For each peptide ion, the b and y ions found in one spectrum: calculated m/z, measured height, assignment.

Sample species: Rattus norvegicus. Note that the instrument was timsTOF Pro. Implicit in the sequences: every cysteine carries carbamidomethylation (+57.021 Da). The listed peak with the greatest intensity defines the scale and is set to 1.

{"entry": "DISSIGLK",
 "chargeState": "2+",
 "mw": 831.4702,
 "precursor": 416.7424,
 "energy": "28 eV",
 "masses": [260.197,317.218,430.302,517.334,604.366,717.451],
 "heights": [0.38,0.20,0.26,0.29,1.00,0.04],
 "ann": ["y2","y3","y4","y5","y6","y7"]}

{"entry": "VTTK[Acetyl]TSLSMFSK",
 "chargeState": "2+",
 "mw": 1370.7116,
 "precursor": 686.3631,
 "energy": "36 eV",
 "masses": [234.145,381.213,472.277,512.254,573.324,599.286,660.356,712.370,799.402,900.450,1070.555,1171.603,1225.613,1272.650],
 "heights": [0.65,1.00,0.99,0.44,0.52,0.96,0.33,0.32,0.80,0.73,0.83,0.45,0.37,0.54],
 "ann": ["y2","y3","b4","y4","b5","y5","b6","y6","y7","y8","y9","y10","b11","y11"]}

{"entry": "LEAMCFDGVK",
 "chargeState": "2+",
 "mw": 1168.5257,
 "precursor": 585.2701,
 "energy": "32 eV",
 "masses": [243.134,303.203,314.171,418.230,445.212,565.298,605.242,725.329,856.369,927.406,1056.449],
 "heights": [0.22,0.16,0.16,0.09,0.25,0.34,0.08,0.52,0.50,1.00,0.17],
 "ann": ["b2","y3","b3","y4","b4","y5","b5","y6","y7","y8","y9"]}

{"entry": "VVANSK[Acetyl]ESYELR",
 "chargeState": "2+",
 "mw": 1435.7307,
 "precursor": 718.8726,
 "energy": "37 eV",
 "masses": [270.181,288.203,384.224,417.246,471.256,580.309,641.362,667.341,796.384,857.436,966.489,1020.500,1053.521,1167.564,1238.601,1262.626,1337.670],
 "heights": [0.38,0.61,0.67,0.35,0.35,0.97,0.40,0.87,1.00,0.12,0.65,0.17,0.87,0.28,0.27,0.10,0.12],
 "ann": ["b3","y2","b4","y3","b5","y4","b6","y5","y6","b8","y7","b9","y8","y9","y10","b11","y11"]}

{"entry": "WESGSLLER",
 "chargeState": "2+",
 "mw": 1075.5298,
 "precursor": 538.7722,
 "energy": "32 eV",
 "masses": [304.162,316.129,417.246,530.330,617.362,674.383,761.415,773.383,890.458],
 "heights": [0.13,0.42,0.51,0.06,0.38,0.34,1.00,0.20,0.64],
 "ann": ["y2","b2","y3","y4","y5","y6","y7","b7","y8"]}

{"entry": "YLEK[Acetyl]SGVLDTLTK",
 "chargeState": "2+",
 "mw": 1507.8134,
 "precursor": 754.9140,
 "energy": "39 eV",
 "masses": [248.160,277.155,361.245,406.197,462.292,576.303,577.319,663.335,690.403,720.356,789.472,819.425,846.493,933.525,1047.536,1103.631,1148.583,1232.673],
 "heights": [0.61,0.15,0.54,0.42,0.71,0.15,0.48,0.48,0.49,0.60,0.61,0.34,1.00,0.51,0.41,0.17,0.31,0.08],
 "ann": ["y2","b2","y3","b3","y4","b4","y5","b5","y6","b6","y7","b7","y8","y9","b9","y10","b10","y11"]}

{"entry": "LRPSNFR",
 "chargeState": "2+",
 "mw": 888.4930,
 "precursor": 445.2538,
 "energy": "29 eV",
 "masses": [270.192,322.187,436.230,523.262,568.320,620.315,715.389,776.416],
 "heights": [0.37,0.19,0.21,0.37,0.24,1.00,0.23,0.16],
 "ann": ["b2","y2","y3","y4","b5","y5","b6","y6"]}

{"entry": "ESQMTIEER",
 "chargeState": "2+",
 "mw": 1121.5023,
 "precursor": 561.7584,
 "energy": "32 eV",
 "masses": [345.140,433.204,546.288,647.336,778.376,906.435,993.467],
 "heights": [0.09,0.55,0.07,0.66,1.00,0.26,0.46],
 "ann": ["b3","y3","y4","y5","y6","y7","y8"]}

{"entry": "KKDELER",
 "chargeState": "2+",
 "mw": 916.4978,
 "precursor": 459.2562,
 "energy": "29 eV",
 "masses": [304.162,372.224,417.246,546.288,614.351,661.315,743.393,789.410],
 "heights": [0.20,0.12,0.24,0.50,0.27,0.62,0.50,1.00],
 "ann": ["y2","b3","y3","y4","b5","y5","b6","y6"]}

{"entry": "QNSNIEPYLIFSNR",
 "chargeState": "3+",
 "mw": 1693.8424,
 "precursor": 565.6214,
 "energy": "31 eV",
 "masses": [376.194,444.184,523.262,557.268,636.346,686.310,749.430,783.363,912.494,946.427,1009.547,1059.510],
 "heights": [0.93,0.20,1.00,0.63,0.54,0.44,0.71,0.43,0.73,0.35,0.31,0.45],
 "ann": ["y3","b4","y4","b5","y5","b6","y6","b7","y7","b8","y8","b9"]}